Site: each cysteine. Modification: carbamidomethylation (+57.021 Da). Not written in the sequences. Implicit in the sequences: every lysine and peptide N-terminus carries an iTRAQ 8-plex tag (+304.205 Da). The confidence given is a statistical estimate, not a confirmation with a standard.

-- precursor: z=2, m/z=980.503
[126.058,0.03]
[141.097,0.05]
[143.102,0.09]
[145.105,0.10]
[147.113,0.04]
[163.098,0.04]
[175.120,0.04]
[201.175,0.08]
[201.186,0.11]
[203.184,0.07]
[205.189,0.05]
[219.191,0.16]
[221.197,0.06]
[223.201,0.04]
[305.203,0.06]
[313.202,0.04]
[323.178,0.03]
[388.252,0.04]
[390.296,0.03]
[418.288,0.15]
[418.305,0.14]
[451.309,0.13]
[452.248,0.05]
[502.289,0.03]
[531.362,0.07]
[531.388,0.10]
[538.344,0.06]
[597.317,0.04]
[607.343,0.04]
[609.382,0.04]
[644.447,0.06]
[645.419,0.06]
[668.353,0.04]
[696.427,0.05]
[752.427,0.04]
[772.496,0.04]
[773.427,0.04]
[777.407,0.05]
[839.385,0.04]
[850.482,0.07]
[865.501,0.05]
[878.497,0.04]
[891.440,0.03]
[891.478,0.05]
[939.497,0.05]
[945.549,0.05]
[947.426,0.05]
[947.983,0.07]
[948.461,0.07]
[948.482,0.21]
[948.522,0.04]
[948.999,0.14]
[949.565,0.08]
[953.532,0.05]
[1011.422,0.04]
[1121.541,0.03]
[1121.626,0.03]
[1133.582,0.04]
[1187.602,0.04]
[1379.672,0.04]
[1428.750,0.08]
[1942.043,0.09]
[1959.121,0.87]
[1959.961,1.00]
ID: M[Oxidation]EEEGDVATAFTLAR
How sure: 0.90
Alternative assignments: -
Chemical formula: C76[13C]7H134N21[15N]O30S
Theoretical neutral mass: 1958.9562 Da
Share of listed intensity explained: 24%
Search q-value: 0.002
Neutral mass: 1958.991 Da
Order not shown by the fragments: G5-D6, A8-A14
Annotated peaks:
175.120	y1
850.482	y8
949.565	y9
1379.672	y13
452.248	b1
839.385	b4
1011.422	b6
947.426	b6-CH4SO
1959.961	parent

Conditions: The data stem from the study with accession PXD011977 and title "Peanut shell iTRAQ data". Sample species: Arachis hypogaea. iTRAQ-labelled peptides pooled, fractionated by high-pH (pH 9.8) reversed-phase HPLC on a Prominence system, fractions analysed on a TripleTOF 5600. Digestion protease: trypsin. Note that the instrument was TripleTOF 5600.